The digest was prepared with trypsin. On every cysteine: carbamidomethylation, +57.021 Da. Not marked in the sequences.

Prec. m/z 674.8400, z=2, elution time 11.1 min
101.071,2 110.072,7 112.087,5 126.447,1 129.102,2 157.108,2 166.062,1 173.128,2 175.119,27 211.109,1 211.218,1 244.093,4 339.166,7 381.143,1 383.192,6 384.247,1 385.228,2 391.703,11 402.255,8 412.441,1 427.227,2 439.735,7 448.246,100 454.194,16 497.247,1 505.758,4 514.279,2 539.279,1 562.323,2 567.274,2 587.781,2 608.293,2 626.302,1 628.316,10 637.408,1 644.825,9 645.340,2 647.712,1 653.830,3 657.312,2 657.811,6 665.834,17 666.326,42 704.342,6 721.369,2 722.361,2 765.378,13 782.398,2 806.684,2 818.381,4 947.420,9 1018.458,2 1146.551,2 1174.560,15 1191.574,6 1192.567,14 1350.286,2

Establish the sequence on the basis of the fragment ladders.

Precursor m/z 674.8400, charge 2+, neutral mass 1347.665 Da.

Series: y; read from: C-terminus; start: water plus a proton (19.018):
y1 175.119: +156.101 = R
y3 402.255: +227.136 = a mass that would fit A + R, or L/I + N, or Q + V
y5 645.340: +243.085 = a mass that would fit D + Q, or E + N, or G + W
y6 782.398: +137.058 = H
Whole peptide (MH+) minus the last y ion: 566.27 = a gap of unknown composition

Start at 1.007 (a proton) and follow the b series from the N-terminus:
b(n) 211.109: +210.102 = a gap of unknown composition
b(n) 339.166: +128.057 = Q
b(n) 454.194: +115.028 = D
b(n) 567.274: +113.080 = L/I
b(n) 704.342: +137.068 = H
b(n) 818.381: +114.039 = N
b(n) 947.420: +129.039 = E
b(n) 1018.458: +71.038 = A
b(n) 1174.560: +156.102 = R
Mass difference, last b ion to MH+ minus H2O: 156.10 = R

Reading, N- to C-terminus: {210.102}QDLHNEARR (unresolved stretches are given as masses). Leu and Ile weigh the same, so both are written L.

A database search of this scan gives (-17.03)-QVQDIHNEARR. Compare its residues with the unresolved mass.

Gap 210.102 -> (-17.03)-QV (210.100)
Peptide mass: 1347.664 Da (calculated).

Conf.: 99%
Annotated peaks:
imm. Q: 101.07
imm. H: 110.07
imm. R-NH3: 112.09
y1-H2O: 157.11
y1: 175.12
b2: 211.11
internal QD: 244.09
b3: 339.17
y6-NH3^2: 383.19
y3-H2O: 384.25
y3-NH3: 385.23
y6^2: 391.70
y3: 402.26
y7-NH3^2: 439.74
y7^2: 448.25
b4: 454.19
y8-NH3^2: 497.25
y8^2: 505.76
y4-NH3: 514.28
a5: 539.28
b5: 567.27
b10^2: 587.78
y5-NH3: 628.32
y5: 645.34
prec-H2O^2: 665.83
prec-NH3^2: 666.33
b6: 704.34
y6-NH3: 765.38
y6: 782.40
b7: 818.38
b8: 947.42
b9: 1018.46
b10: 1174.56